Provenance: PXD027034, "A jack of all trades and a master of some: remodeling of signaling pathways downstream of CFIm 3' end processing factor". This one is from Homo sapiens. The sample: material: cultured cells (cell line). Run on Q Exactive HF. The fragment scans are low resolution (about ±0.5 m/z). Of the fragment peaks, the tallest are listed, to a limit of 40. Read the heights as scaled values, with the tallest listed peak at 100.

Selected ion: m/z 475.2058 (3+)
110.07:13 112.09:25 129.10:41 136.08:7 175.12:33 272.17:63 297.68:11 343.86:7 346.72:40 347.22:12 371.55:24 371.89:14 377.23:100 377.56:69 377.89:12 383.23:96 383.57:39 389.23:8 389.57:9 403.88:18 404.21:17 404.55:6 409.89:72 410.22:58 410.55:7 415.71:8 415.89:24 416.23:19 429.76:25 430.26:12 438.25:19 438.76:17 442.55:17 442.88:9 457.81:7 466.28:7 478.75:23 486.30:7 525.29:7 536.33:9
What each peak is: none
Suggested sequence: unidentified
Precursor neutral mass: 1422.596 Da